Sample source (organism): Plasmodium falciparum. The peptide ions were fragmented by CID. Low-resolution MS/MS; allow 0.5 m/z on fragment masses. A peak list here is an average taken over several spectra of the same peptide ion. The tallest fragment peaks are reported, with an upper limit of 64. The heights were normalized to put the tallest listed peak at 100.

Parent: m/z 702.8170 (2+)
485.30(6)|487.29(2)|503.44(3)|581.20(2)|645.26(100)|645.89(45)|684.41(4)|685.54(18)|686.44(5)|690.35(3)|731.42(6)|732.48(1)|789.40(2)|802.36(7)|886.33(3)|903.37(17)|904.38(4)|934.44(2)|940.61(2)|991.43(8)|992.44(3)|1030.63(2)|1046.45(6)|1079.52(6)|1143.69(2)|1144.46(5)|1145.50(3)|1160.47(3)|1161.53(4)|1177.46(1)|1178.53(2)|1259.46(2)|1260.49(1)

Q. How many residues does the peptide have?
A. Peptide length = 12 residues.

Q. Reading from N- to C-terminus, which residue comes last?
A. That is lysine (K).

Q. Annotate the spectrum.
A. y4-NH3 (485.30); y11^2+ (645.89); b7-H3PO4 (690.35); y6 (731.42); y6 isotope (732.48); y7 (802.36); b8-NH3 (886.33); b8 (903.37); b8 isotope (904.38); b10-H3PO4 (1046.45); y10-H3PO4 (1079.52); b10 (1144.46); b10 isotope (1145.50)

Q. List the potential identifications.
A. NLAS[Phospho]HANDQINK
Confidence: almost certain, 99%

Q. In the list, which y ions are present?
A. y6, y7 and y11.